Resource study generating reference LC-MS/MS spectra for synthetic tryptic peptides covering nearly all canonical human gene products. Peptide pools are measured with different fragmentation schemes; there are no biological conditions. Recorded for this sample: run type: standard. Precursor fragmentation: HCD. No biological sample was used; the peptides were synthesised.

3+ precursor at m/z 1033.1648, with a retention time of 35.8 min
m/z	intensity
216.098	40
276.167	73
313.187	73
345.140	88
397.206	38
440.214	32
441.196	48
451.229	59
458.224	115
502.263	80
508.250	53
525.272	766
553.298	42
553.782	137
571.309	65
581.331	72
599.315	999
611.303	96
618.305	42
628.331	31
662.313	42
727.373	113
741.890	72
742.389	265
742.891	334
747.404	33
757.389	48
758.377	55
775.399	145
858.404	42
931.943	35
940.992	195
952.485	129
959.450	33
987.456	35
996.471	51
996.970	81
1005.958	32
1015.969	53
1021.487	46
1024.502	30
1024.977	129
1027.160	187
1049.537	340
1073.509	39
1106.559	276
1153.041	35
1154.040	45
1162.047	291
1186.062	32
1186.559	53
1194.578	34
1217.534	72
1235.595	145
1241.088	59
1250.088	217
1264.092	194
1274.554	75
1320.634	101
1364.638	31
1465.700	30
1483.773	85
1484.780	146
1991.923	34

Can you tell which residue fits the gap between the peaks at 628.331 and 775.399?
The two peaks differ by 147.068; this matches phenylalanine (F), residue mass 147.068.

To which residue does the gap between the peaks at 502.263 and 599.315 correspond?
They sit 97.052 apart, and that matches proline (P) (residue mass 97.053).

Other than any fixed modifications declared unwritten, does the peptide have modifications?
No, nothing to report.

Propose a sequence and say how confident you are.
1) QSEILGFPSKPSTMETEEGPPQQPPETR: 99%

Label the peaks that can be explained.
276.17 y2; 502.26 y4; 599.32 y5; 727.37 y6; 952.49 y8; 1049.54 y9; 525.27 y9^2+; 1106.56 y10; 553.78 y10^2+; 1235.60 y11; 618.31 y11^2+; 1364.64 y12; 1465.70 y13; 1005.96 y18^2+; 1162.05 y21^2+; 1264.09 y23^2+; 1320.63 y24^2+; 216.10 b2; 345.14 b3; 458.22 b4; 571.31 b5; 628.33 b6; 775.40 b7; 931.94 b17^2+; 1991.92 b18; 996.47 b18^2+; 1024.98 b19^2+; 1073.51 b20^2+; 1186.06 b22^2+; 1250.09 b23^2+; 1153.04 y21-H2O^2+; 440.21 b4-H2O; 441.20 b4-NH3; 553.30 b5-H2O; 611.30 b6-NH3; 757.39 b7-H2O; 758.38 b7-NH3; 987.46 b18-H2O^2+; 1015.97 b19-H2O^2+; 1241.09 b23-H2O^2+; 747.40 a7; 1027.16 precursor-H2O^3+; 313.19 int. PSK; 451.23 int. PPQQ; 996.97 b18^2+ isotope; 1186.56 b22^2+ isotope

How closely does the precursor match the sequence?
Compared with the calculated m/z (1033.1643), the error amounts to +0.5 ppm.